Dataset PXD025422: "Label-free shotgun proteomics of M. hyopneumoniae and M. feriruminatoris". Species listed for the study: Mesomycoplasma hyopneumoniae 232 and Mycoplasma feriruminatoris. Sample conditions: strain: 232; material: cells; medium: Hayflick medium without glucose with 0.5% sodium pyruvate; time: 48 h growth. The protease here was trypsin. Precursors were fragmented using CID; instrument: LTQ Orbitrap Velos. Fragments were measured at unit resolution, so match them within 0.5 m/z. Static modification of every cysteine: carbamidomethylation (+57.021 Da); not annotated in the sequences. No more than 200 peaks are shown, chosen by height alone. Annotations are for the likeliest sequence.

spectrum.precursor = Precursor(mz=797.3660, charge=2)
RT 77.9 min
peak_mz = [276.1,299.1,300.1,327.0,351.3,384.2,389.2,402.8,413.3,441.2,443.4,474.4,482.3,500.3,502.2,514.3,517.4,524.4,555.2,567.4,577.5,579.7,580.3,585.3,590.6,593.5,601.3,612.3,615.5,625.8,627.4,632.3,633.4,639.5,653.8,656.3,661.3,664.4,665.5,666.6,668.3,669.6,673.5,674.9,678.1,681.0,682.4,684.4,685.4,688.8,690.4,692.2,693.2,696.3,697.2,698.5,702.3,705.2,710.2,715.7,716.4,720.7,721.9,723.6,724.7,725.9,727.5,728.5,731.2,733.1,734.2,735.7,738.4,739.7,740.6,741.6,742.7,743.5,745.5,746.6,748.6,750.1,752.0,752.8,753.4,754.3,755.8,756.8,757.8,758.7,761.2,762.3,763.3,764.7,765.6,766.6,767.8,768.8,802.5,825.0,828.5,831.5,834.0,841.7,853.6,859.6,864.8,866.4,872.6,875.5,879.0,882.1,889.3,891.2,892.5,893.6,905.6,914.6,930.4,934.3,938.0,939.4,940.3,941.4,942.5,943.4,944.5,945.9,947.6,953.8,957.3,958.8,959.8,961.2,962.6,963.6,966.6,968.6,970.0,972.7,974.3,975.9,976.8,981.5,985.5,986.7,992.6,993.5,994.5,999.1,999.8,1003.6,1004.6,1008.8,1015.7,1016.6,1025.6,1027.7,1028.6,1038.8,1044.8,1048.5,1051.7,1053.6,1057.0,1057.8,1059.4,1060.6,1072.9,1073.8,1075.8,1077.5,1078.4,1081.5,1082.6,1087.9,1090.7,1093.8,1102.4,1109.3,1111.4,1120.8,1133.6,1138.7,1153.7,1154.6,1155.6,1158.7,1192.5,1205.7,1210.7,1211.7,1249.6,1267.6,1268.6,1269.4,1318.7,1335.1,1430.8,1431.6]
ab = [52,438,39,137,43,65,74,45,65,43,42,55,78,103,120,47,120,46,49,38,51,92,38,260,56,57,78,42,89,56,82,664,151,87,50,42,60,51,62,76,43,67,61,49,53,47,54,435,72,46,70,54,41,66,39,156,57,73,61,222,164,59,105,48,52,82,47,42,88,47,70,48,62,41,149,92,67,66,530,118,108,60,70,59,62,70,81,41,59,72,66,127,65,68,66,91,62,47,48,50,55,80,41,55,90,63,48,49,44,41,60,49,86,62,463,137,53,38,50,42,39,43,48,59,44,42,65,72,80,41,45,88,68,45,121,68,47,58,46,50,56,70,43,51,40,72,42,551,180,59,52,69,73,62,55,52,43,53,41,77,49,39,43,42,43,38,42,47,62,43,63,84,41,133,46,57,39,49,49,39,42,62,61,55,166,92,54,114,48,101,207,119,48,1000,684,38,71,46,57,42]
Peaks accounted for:
276.1  y2 +EK
389.2  y3 +I
517.4  y4 +Q
632.3  y5 +D
745.5  y6 +I
892.5  y7 +F
993.5  y8 +T
1153.7  y9 +C
1210.7  y10 +G
1267.6  y11 +G
327.0  b2 +YY
384.2  b3 +G
441.2  b4 +G
601.3  b5 +C
702.3  b6 +T
962.6  b8 +FI
1077.5  b9 +D
1205.7  b10 +Q
1318.7  b11 +I
500.3  y4-NH3
831.5  b7-H2O
944.5  b8-H2O
1059.4  b9-H2O
299.1  a2
633.4  y5 isotope
746.6  y6 isotope
893.6  y7 isotope
963.6  b8 isotope
994.5  y8 isotope
1078.4  b9 isotope
1154.6  y9 isotope
1211.7  y10 isotope
1268.6  y11 isotope
Call: YYGGCTFIDQIEK
Estimated probability: 0.99
Formula: C72H104N16O23S
Monoisotopic mass: 1592.7181 Da
Error: -0.4 ppm
Share of listed intensity explained: 39%
Bond coverage: 10 of 12
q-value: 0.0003
Species: Mesomycoplasma hyopneumoniae
Neutral mass: 1592.717 Da
Order not shown by the fragments: E12-K13